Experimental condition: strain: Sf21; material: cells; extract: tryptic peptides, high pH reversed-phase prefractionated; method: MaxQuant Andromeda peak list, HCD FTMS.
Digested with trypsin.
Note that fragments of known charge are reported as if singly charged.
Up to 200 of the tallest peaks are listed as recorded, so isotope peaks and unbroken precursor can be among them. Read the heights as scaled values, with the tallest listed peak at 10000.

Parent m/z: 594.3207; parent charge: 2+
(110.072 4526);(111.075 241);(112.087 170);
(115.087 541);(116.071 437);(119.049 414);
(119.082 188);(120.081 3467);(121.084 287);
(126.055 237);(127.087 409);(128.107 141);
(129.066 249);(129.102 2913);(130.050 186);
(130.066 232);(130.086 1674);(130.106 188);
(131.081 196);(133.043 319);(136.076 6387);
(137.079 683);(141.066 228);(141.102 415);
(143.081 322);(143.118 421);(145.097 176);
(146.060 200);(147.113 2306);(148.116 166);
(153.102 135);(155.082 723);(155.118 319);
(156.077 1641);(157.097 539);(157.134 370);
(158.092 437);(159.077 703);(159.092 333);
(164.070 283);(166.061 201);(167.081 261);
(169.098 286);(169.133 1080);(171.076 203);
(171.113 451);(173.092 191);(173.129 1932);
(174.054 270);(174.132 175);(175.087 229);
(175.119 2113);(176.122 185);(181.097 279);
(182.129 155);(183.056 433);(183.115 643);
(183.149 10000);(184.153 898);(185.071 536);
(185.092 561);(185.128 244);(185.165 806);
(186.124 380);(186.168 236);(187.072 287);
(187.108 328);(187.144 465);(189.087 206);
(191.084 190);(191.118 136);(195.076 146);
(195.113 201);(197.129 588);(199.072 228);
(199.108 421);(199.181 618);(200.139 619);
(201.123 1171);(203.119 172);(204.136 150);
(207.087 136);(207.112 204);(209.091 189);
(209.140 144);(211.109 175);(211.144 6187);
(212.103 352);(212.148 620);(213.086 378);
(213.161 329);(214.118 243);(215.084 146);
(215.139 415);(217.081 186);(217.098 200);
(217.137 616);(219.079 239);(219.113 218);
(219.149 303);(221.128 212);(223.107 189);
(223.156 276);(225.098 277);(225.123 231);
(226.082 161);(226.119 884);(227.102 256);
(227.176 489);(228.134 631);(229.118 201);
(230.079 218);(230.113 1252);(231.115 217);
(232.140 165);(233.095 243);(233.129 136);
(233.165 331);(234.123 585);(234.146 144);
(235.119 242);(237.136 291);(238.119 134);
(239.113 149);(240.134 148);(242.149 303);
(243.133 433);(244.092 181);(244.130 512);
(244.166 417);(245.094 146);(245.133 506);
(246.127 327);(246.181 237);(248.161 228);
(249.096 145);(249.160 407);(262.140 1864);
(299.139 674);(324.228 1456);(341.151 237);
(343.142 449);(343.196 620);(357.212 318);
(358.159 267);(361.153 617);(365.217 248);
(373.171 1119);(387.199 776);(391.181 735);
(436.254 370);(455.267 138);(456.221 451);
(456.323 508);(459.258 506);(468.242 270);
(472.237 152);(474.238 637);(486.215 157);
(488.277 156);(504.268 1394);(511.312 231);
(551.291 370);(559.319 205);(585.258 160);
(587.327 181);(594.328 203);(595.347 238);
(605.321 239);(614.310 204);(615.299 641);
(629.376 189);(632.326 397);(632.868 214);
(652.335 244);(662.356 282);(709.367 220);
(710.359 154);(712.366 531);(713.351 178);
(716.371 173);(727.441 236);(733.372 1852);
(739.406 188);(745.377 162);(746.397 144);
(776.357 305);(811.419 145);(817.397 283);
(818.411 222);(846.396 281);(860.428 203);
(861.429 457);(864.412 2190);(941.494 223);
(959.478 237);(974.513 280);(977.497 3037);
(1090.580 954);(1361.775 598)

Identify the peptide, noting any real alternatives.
{"PLLMTQLEDK": "very strong, 99%"}

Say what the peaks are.
y1-H2O: 129.102
y1-NH3: 130.086
y1: 147.113
y1 iso1: 148.116
a2: 183.149
a2 iso1: 184.153
b2: 211.144
b2 iso1: 212.148
y2-H2O: 244.130
y2: 262.140
b3: 324.228
int(MTQ-H2O): 343.142
int(TQL): 343.196
int(LED): 358.159
int(MTQ): 361.153
y3-H2O: 373.171
y3: 391.181
b4: 455.267
int(TQLE): 472.237
int(LMTQ): 474.238
y4: 504.268
y5-H2O: 614.310
y5-NH3: 615.299
y5: 632.326
y6: 733.372
y7-H2O: 846.396
y7: 864.412
y8-H2O: 959.478
y8: 977.497
y9: 1090.580

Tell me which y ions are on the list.
y1, y2, y3, y4, y5, y6, y7, y8 and y9.